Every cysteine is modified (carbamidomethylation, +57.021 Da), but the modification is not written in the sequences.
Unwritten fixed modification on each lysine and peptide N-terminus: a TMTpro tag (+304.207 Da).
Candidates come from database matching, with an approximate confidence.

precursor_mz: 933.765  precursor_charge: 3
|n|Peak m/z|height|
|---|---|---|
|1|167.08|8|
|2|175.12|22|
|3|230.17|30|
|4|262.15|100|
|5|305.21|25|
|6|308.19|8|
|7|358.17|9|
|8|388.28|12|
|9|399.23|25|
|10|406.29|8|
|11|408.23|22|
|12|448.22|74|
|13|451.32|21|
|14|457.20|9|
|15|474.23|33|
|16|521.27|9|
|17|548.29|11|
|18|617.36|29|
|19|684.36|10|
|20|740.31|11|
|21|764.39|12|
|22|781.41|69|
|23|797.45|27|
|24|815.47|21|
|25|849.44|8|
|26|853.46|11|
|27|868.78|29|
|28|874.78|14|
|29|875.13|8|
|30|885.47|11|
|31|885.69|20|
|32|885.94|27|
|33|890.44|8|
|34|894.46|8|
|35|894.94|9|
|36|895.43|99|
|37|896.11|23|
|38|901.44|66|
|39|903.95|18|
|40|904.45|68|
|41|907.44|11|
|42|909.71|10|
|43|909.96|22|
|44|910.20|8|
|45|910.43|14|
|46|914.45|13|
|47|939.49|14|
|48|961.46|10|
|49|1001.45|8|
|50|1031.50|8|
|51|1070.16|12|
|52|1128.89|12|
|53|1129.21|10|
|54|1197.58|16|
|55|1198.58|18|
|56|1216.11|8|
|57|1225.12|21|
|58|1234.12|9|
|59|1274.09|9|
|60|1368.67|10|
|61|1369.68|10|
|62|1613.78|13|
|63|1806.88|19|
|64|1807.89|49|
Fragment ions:
175.12 → y1
262.15 → y2
474.23 → y4
684.36 → y6
781.41 → y7
939.49 → y9
1197.58 → y12
1806.88 → y19
903.95 → y19^2
358.17 → b3^2
457.20 → y4-17
764.39 → y7-17
894.94 → y19-18^2
617.36 → b3-98
895.43 → b5-98
448.22 → b5-98^2
308.19 → int(PPI)
305.21 → intact tag
1198.58 → y12 isotope
Candidate: SRS[+79.9663]PT[+79.9663]PPSSAGLGSNSAPPIPDSR
Probability correct: 0.45
Lower-ranked matches: S[+79.9663]RSPT[+79.9663]PPSSAGLGSNSAPPIPDSR (prob. 0.20); SRS[+79.9663]PTPPSS[+79.9663]AGLGSNSAPPIPDSR (prob. 0.10); SRS[+79.9663]PTPPS[+79.9663]SAGLGSNSAPPIPDSR (prob. 0.10)
Precursor neutral mass: 2798.273 Da

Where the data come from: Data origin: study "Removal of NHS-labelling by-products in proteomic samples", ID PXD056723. Species in the dataset: Homo sapiens and Bos taurus. The study develops a post-labelling treatment to reverse over-labelling of serine, threonine and tyrosine residues by NHS-ester isobaric (TMT) reagents, aiming to improve identification and quantitation. A BSA/casein digest was treated with methanol, ammonium hydroxide, hydroxylamine or methylamine, and TMTpro-labelled Expi293 human cell peptides were quenched with Tris, hydroxylamine or methylamine, then pooled and phospho-enriched to test compatibility with phosphopeptides. Tryptic digests labelled with TMTpro, quenched/treated with Tris, hydroxylamine or methylamine (or methanol, ammonium hydroxide for protein mix, 3 h); channels pooled and phosphopeptides enriched with magnetic Zr IMAC beads; LC-MS/MS on Orbitrap Ascend. Sample conditions: strain: Expi293; material: cell line tryptic peptides; treatment: pooled quench conditions; extract: phosphopeptide enriched (Zr IMAC); pooled channels: Tris, hydroxylamine, methylamine quench. Enzyme used for proteolysis: trypsin. Acquired on Orbitrap Ascend with HCD.